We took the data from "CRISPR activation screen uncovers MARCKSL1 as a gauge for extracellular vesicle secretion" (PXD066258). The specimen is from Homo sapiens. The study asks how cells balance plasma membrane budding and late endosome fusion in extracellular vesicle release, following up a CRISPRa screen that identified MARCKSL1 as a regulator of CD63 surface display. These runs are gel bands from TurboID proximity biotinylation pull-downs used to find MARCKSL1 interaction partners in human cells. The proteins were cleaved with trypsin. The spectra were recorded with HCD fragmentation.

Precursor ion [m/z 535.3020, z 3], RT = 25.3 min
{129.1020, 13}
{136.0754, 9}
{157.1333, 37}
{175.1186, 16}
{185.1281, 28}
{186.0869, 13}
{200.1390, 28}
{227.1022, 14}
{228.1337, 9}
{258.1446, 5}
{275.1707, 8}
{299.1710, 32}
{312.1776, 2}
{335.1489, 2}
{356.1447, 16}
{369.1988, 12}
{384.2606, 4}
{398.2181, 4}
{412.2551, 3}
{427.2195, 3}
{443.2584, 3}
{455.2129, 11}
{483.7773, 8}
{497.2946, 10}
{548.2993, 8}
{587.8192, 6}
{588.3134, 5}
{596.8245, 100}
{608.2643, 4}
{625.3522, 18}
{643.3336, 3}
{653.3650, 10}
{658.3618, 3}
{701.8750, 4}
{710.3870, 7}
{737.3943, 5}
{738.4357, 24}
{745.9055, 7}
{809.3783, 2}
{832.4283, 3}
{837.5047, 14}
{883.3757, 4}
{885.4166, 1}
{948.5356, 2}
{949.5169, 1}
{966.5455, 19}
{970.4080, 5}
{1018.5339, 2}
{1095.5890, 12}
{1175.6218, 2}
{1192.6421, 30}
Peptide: LANLPEEVIQKGHR
Confidence: very high
Could also be: none close
PTMs: none
Formula: C70H118N22O21
Calculated monoisotopic mass: 1602.8842 Da
Matched intensity: 88%
Taxon: Homo sapiens
Stretches of unproven order: none
Marked peaks: 175.1186 [y1 +R]; 312.1776 [y2 +H]; 369.1988 [y3 +G]; 497.2946 [y4 +K]; 625.3522 [y5 +Q]; 738.4357 [y6 +I]; 837.5047 [y7 +V]; 966.5455 [y8 +E]; 483.7773 [y8^2]; 1095.5890 [y9 +E]; 548.2993 [y9^2]; 1192.6421 [y10 +P]; 596.8245 [y10^2]; 653.3650 [y11^2 +L]; 710.3870 [y12^2 +N]; 745.9055 [y13^2 +A]; 185.1281 [b2 +LA]; 299.1710 [b3 +N]; 412.2551 [b4 +L]; 948.5356 [y8-H2O]; 949.5169 [y8-NH3]; 1175.6218 [y10-NH3]; 587.8192 [y10-H2O^2]; 588.3134 [y10-NH3^2]; 701.8750 [y12-NH3^2]; 737.3943 [y13-NH3^2]; 157.1333 [a2]; 384.2606 [a4]; 186.0869 [internal AN]; 200.1390 [internal NL-CO]; 227.1022 [internal PE]; 228.1337 [internal NL]; 356.1447 [internal PEE]; 455.2129 [internal PEEV]